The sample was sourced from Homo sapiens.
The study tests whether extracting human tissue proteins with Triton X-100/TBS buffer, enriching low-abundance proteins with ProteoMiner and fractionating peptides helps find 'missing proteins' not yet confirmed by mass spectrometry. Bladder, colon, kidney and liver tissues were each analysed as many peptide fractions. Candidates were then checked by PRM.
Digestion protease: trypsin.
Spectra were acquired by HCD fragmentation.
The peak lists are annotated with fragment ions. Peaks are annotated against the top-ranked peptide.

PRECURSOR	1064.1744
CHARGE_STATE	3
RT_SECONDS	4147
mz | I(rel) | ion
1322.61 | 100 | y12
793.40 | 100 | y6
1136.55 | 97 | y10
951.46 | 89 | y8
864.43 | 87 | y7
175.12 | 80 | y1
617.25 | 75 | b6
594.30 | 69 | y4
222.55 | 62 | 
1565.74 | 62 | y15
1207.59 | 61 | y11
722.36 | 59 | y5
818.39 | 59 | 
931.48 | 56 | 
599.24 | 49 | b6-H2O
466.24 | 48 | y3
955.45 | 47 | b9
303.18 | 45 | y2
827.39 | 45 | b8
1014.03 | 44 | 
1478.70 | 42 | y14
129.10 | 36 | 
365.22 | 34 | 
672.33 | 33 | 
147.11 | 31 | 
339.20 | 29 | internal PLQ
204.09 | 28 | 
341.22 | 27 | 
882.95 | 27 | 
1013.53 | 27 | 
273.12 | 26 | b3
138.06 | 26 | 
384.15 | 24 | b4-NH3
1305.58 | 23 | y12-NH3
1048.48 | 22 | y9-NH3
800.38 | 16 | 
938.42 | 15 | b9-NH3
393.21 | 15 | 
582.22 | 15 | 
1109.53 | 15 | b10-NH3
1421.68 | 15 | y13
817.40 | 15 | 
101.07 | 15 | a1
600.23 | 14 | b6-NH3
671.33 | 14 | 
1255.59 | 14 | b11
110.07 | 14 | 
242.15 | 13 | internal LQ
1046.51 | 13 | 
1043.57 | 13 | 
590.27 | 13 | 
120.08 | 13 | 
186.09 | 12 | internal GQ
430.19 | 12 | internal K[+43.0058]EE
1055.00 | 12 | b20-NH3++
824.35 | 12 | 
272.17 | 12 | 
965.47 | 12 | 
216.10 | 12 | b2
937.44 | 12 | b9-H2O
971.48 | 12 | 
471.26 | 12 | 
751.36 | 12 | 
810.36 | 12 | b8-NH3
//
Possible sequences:
1) QSGQTDPLQK[+43.0058]EELQSGVDAANSAAQQYQR, 99%
Error: +2.8 ppm; Source protein: Ras GTPase-activating-like protein IQGAP1 (IQGAP1, P46940); Protein positions: 359-387; Organism: Homo sapiens; Neutral mass: 3189.501 Da; Order not fixed by the main ion series: Q1-S2, Q4-D6, P7-L8, K10-E11, E12-Q14, A20-N21